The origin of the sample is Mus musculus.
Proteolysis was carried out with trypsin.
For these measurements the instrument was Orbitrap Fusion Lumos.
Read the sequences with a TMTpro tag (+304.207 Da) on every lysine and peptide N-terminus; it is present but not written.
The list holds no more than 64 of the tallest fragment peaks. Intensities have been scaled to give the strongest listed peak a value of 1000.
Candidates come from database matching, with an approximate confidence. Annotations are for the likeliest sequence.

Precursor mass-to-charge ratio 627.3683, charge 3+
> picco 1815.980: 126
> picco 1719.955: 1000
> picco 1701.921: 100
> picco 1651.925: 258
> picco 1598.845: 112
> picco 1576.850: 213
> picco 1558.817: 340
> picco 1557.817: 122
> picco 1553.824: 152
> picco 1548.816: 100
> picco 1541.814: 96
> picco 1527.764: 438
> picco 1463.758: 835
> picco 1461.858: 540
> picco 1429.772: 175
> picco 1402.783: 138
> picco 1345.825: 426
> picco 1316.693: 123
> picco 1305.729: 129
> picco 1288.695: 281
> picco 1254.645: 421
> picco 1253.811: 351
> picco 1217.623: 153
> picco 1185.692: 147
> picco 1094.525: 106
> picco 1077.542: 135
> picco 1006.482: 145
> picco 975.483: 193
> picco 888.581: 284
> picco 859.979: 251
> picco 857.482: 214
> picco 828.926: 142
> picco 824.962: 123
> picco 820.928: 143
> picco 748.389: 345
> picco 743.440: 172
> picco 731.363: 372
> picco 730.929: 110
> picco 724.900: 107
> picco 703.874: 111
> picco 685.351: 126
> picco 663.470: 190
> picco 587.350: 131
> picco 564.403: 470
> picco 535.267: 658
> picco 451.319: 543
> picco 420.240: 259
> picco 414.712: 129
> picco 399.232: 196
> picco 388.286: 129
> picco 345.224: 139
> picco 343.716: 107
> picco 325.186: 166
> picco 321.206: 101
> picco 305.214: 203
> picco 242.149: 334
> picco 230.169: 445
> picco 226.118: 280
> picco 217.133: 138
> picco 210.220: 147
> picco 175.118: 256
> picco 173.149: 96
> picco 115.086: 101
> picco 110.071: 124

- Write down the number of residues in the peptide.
  11 residues.

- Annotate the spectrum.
  451.319: y(1) +K, 564.403: y(2) +I, 663.470: y(3) +V, 888.581: y(5) +PQ, 1345.825: y(9), 730.929: y(10)++ +D, 420.240: b(1) +D, 535.267: b(2) +D, 748.389: b(4) +GR, 1217.623: b(8), 1316.693: b(9) +V, 1429.772: b(10) +I, 731.363: b(4)-NH3, 414.712: b(5)-NH3++, 975.483: b(6)-NH3, 1288.695: a(9), 325.186: internal PQV, 305.214: whole tag

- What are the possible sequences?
  DDGRPFPQVIK
Confidence in the match: almost certain, 99%